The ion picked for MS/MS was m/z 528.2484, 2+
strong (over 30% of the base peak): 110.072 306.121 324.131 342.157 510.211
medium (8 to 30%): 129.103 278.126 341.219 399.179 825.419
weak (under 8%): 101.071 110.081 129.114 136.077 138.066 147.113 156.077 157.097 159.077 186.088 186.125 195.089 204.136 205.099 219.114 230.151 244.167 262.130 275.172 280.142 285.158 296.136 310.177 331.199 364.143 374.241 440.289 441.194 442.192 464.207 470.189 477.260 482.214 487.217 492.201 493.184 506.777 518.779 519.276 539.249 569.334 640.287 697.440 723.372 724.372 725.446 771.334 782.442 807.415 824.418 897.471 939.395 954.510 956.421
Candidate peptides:
- VGQMTNYDK - probable
Mods: none
Precursor mass error: +6.5 ppm
Explained intensity: 10%
Backbone bonds with an ion: 6 of 8
Protein match: DNA-directed RNA polymerase subunit alpha (rpoA, Q72CF4)
Residues: 200-208
Observed mass: 1054.482 Da
Order not fixed by the main ion series: N6-D8
Interpreted peaks: {"immonium Q": 101.071, "a2": 129.103, "immonium Y": 136.077, "y1": 147.113, "b2": 157.097, "b3": 285.158, "y7-H2O++": 441.194, "y4": 539.249, "y5": 640.287, "y6": 771.334, "y8-NH3": 939.395, "y8": 956.421}
Likely interfering peptide: TGDNVEVPPK/2 at m/z 528.28, with b2 159.077, y2 244.167, y3 341.219, y4 440.289, b5 487.217, y5 569.334, y7 782.442, y8 897.471

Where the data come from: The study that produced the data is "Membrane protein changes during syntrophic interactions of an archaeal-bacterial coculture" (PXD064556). Species in the dataset: Nitratidesulfovibrio vulgaris str. Hildenborough and Methanococcus maripaludis S2. Sample details: material: whole cells; medium: CCMA medium, anaerobic, 37 °C; time: stationary phase. The protease used was trypsin. Setup: Orbitrap Exploris 480, HCD.